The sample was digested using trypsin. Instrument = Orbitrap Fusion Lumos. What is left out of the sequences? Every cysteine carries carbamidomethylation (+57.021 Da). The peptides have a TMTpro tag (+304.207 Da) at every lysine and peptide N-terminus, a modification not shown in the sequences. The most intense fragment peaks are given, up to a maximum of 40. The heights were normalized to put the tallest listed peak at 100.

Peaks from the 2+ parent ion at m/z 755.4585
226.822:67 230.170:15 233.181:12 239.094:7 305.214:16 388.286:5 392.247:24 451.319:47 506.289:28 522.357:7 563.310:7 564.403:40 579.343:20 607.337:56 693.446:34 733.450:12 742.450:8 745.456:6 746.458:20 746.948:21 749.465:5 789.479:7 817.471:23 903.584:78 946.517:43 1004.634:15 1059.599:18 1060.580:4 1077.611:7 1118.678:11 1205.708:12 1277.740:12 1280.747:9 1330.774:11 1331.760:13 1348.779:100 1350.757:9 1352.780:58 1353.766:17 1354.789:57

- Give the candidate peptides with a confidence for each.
    SNTPIELK (prob. 99%)

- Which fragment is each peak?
  cleaved tag: 305.214
b1: 392.247
y1: 451.319
b2: 506.289
y2: 564.403
a3: 579.343
b3: 607.337
y3: 693.446
precursor-H2O²⁺: 746.458
precursor-NH3²⁺: 746.948
a5: 789.479
b5: 817.471
y5: 903.584
b6: 946.517
y6: 1004.634
b7: 1059.599
y7: 1118.678